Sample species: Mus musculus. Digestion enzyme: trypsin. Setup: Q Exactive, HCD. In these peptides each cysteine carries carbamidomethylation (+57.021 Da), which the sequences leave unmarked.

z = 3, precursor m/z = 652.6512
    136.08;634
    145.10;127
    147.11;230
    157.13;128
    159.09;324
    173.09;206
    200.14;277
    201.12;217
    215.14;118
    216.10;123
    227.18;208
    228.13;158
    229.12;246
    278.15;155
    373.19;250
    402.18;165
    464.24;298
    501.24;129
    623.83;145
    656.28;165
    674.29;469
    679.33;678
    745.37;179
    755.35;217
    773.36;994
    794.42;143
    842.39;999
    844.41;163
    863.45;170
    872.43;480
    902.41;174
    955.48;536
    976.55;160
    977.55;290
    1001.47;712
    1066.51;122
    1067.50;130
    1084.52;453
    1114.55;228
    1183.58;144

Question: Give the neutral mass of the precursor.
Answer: 1954.932 Da [(m/z − 1.00728) × 3].

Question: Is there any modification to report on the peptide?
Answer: Modifications to report: none.

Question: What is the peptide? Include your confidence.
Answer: ECRDLVVELYSQWMK
P(correct): 0.99

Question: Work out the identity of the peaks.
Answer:
147.11 → y1
278.15 → y2
464.24 → y3
679.33 → y5
842.39 → y6
955.48 → y7
1084.52 → y8
1183.58 → y9
674.29 → b5
773.36 → b6
872.43 → b7
1001.47 → b8
501.24 → b8 2+
1114.55 → b9
1066.51 → y8-H2O
1067.50 → y8-NH3
656.28 → b5-H2O
755.35 → b6-H2O
745.37 → a6
201.12 → DL-CO internal
216.10 → SQ internal
229.12 → DL internal
402.18 → SQW internal
136.08 → immonium Y
159.09 → immonium W

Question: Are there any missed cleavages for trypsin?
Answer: Yes, 1: after R3.

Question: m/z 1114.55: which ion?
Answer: m/z 1114.55 is assigned as b9, that is, the first 9 residues (ECRDLVVEL), charge 1+.

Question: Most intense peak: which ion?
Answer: m/z 842.39 is due to y6, that is, the last 6 residues (YSQWMK), charge 1+.